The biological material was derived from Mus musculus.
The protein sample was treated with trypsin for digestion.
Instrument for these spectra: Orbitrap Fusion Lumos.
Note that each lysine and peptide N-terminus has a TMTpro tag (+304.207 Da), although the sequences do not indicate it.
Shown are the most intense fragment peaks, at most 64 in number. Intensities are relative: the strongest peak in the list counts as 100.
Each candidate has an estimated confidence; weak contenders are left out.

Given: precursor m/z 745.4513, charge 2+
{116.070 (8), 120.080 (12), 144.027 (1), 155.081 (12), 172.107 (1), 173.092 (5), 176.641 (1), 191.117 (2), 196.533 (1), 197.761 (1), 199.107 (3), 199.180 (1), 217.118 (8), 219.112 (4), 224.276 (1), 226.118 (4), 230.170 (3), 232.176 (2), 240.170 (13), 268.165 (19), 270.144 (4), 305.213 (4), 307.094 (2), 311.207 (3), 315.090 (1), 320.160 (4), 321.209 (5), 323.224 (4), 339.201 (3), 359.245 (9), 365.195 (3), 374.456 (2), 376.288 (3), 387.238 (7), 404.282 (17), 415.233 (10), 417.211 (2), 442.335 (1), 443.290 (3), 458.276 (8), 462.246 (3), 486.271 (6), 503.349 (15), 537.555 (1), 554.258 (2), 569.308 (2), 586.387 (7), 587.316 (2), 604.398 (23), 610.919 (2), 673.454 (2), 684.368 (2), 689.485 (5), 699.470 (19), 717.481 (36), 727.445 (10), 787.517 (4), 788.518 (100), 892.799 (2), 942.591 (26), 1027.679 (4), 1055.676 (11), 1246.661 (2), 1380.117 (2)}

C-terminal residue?
P, that is, proline.

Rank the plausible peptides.
1. VVTIAPGLFATP | firm, 99%

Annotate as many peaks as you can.
- y(1), 116.070
- immonium F, 120.080
- internal PG, 155.081
- internal AT, 173.092
- internal FA-CO, 191.117
- y(2)-H2O, 199.107
- y(2), 217.118
- internal FA, 219.112
- internal APG, 226.118
- internal PGL, 268.165
- y(3)-H2O, 270.144
- tag ion, 305.213
- internal FAT, 320.160
- internal IAPG, 339.201
- a(1), 376.288
- b(1), 404.282
- internal PGLF, 415.233
- y(4)-H2O, 417.211
- internal PGLFA, 486.271
- b(2), 503.349
- b(3)-H2O, 586.387
- y(6)-H2O, 587.316
- b(3), 604.398
- y(7)-H2O, 684.368
- a(4), 689.485
- b(4)-H2O, 699.470
- b(4), 717.481
- b(5), 788.518
- b(7), 942.591
- a(8), 1027.679
- b(8), 1055.676

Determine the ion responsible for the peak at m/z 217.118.
The peak at m/z 217.118 is y(2): the last 2 residues (TP), charge 1+.

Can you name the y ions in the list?
y1 and y2.

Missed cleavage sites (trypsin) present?
None present.